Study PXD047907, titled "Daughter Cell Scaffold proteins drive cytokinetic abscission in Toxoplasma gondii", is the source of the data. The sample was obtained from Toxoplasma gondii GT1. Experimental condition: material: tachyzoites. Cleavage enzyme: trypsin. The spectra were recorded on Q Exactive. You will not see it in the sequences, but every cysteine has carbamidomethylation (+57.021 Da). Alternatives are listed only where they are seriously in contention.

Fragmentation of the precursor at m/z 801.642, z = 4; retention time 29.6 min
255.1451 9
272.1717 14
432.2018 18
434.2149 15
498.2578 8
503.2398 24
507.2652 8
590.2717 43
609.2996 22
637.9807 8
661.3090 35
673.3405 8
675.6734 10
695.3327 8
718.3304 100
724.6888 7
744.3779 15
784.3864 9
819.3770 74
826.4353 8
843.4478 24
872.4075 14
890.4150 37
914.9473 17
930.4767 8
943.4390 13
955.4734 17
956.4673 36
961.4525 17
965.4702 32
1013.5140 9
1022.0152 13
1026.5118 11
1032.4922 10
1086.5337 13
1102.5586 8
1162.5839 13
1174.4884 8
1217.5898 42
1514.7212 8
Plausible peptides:
1. APQHPAAAVSTADPAEKDATLEAAATGASACPR	confident, 99%
Calculated monoisotopic mass: 3202.5313 Da; Matched intensity: 88%; Bonds covered: 21 of 32; Protein match: Tetratricopeptide repeat-containing protein (TGGT1_294898, S7VXI5); Position in protein: 2-34; Neutral mass: 3202.539 Da; Residues whose order the peaks leave open: A1-H4, P5-A7, T11-A12, P14-E16, K17-A19, P32-R33
Peak annotations: y7 at 718.3304 | y8 at 819.3770 | y5 at 590.2717 | b13 at 1217.5898 | y9 at 890.4150 | b20-H2O++ at 956.4673 | y6 at 661.3090 | b20++ at 965.4702 | b9 at 843.4478 | y4 at 503.2398 | b13++ at 609.2996 | y3 at 432.2018 | y10 at 961.4525 | b19++ at 914.9473 | b8 at 744.3779 | b4 at 434.2149 | y9-H2O at 872.4075 | y2 at 272.1717 | b21++ at 1022.0152 | y10-H2O at 943.4390 | b22++ at 1086.5337 | y11 at 1032.4922 | b11-H2O at 1013.5140 | y2-NH3 at 255.1451 | b12 at 1102.5586 | b11-H2O++ at 507.2652 | b7 at 673.3405 | b10 at 930.4767 | b16 at 1514.7212 | b22+++ at 724.6888